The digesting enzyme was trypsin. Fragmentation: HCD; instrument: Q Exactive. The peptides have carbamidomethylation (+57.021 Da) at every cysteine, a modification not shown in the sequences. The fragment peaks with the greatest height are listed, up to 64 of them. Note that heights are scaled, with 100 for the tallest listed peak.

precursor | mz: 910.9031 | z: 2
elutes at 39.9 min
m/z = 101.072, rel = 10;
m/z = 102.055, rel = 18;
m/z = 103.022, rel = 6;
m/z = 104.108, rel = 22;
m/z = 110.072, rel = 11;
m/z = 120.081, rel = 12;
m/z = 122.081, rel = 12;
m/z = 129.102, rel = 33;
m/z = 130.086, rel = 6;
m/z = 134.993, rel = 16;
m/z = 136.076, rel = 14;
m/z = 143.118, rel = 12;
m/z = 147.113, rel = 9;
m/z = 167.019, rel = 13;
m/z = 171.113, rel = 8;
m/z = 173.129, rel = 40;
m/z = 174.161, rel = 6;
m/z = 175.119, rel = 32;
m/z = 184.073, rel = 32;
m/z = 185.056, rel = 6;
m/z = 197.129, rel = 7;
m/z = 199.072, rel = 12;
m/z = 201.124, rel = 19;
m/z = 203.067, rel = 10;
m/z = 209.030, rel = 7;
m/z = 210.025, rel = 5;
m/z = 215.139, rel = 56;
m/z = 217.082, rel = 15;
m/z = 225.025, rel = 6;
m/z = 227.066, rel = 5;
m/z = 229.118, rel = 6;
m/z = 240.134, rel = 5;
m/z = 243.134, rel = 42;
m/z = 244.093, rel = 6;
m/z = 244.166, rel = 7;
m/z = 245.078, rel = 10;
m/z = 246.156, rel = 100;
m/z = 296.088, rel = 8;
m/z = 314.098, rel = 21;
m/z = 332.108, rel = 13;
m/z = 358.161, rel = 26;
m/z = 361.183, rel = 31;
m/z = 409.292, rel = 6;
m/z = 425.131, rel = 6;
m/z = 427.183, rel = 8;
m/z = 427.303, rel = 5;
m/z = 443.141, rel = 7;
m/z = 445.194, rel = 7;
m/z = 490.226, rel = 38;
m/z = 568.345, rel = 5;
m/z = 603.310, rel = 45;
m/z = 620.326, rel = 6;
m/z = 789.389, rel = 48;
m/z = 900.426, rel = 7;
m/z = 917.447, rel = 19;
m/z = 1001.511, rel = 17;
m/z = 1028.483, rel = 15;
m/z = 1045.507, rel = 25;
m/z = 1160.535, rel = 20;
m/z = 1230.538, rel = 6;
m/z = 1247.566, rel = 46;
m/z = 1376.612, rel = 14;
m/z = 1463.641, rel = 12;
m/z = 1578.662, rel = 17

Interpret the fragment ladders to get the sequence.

Precursor m/z 910.9031 at 2+ works out to 1819.792 Da neutral mass.

The y series is read from the C-terminus and starts from water plus a proton (19.018):
y1 175.119: +156.101 = R
y2 246.156: +71.037 = A
y3 361.183: +115.027 = D
y4 490.226: +129.043 = E
y5 603.310: +113.084 = L/I
y6 789.389: +186.079 = W
y7 917.447: +128.058 = Q
y8 1045.507: +128.060 = Q
y9 1160.535: +115.028 = D
y10 1247.566: +87.031 = S
y11 1376.612: +129.046 = E
y12 1463.641: +87.029 = S
y13 1578.662: +115.021 = D
End of the y ladder to MH+: 242.14 = tentatively E + L/I, or K + N, order unknown

b series (read from the N-terminus; start 1.007, a proton):
b2 243.134: +242.127 = tentatively E + L/I, or K + N, order unknown
b3 358.161: +115.027 = D
b4 445.194: +87.033 = S

That gives [gap 242.127]DSESDQQWLEDAR; these steps do not settle the rest. L = Leu or Ile.

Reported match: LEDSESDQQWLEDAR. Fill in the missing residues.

LE weighs 242.127, for the gap of 242.127.
The peptide's calculated mass is 1819.786 Da.

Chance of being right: 0.99
Peak assignments:
* 101.07 = imm Q
* 102.06 = imm E
* 175.12 = y1
* 185.06 = int(DS-H2O)
* 199.07 = int(SE-H2O)
* 203.07 = int(DS)
* 215.14 = a2
* 217.08 = int(SE)
* 227.07 = int(ED-H2O)
* 243.13 = b2
* 244.09 = int(DQ)
* 245.08 = int(ED)
* 246.16 = y2
* 314.10 = int(EDS-H2O)
* 332.11 = int(EDS)
* 358.16 = b3
* 361.18 = y3
* 427.18 = b4-H2O
* 445.19 = b4
* 490.23 = y4
* 603.31 = y5
* 789.39 = y6
* 900.43 = y7-NH3
* 917.45 = y7
* 1028.48 = y8-NH3
* 1045.51 = y8
* 1160.54 = y9
* 1230.54 = y10-NH3
* 1247.57 = y10
* 1376.61 = y11
* 1463.64 = y12
* 1578.66 = y13